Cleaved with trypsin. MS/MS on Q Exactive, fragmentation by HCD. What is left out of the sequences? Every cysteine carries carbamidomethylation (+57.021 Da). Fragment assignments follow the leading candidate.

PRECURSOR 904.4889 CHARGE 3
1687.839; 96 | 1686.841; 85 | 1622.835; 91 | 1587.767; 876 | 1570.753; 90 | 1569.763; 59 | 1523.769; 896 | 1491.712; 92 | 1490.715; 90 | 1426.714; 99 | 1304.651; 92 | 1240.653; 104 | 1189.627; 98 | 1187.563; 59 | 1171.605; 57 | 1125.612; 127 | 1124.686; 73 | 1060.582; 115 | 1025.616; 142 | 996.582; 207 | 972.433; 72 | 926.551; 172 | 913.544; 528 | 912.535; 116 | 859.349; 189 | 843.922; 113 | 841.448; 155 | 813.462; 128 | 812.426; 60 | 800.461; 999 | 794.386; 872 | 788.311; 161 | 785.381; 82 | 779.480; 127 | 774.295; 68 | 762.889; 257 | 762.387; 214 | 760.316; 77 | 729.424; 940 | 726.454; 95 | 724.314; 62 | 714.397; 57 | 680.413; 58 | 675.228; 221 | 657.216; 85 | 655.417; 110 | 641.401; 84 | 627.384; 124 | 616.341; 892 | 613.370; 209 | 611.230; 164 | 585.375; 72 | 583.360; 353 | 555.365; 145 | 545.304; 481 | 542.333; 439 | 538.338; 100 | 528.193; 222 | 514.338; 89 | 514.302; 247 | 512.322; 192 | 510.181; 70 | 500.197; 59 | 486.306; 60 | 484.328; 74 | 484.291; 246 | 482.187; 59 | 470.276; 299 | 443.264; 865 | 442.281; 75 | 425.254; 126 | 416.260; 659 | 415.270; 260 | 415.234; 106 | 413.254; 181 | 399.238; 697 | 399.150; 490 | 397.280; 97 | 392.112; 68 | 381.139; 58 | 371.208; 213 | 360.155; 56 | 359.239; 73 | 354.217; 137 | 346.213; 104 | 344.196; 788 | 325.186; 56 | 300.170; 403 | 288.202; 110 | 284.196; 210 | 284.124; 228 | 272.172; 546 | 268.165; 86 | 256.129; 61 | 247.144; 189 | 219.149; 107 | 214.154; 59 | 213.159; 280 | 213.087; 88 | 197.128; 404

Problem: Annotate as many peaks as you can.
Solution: 288.202 y2; 359.239 y3; 416.260 y4; 545.304 y5; 616.341 y6; 729.424 y7; 800.461 y8; 913.544 y9; 1060.582 y10; 1189.627 y11; 1304.651 y12; 1490.715 y14; 1587.767 y15; 794.386 y15^2; 1686.841 y16; 843.922 y16^2; 213.159 b2; 399.238 b3; 512.322 b4; 583.360 b5; 680.413 b6; 779.480 b7; 926.551 b8; 1025.616 b9; 1124.686 b10; 996.582 y10-CH4SO; 1171.605 y11-H2O; 1240.653 y12-CH4SO; 1426.714 y14-CH4SO; 1523.769 y15-CH4SO; 1569.763 y15-H2O; 1570.753 y15-NH3; 762.387 y15-CH4SO^2; 785.381 y15-H2O^2; 1622.835 y16-CH4SO; 484.328 a4; 555.365 a5; 197.128 internal-PV; 219.149 internal-VF-CO; 247.144 internal-VF; 268.165 internal-APV; 284.124 internal-PGE; 300.170 internal-LW; 344.196 internal-PVF; 346.213 internal-VFV; 371.208 internal-WIA; 392.112 internal-DEM(ox); 399.150 internal-PGED; 413.254 internal-LWI; 415.234 internal-APVF; 443.264 internal-PVFV; 484.291 internal-LWIA; 528.193 internal-PGEDE; 542.333 internal-PVFVV; 675.228 internal-PGEDEM(ox); 762.889 y15-CH4SO^2 M+1; 1491.712 y14 M+1; 1687.839 y16 M+1

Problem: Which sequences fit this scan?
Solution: VLWIAPVFVVPGEDEM(ox)LALAEGALR
Assignment confidence: 99%

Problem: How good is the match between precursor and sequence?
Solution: Since the calculated m/z is 904.4874, the error works out to +1.6 ppm.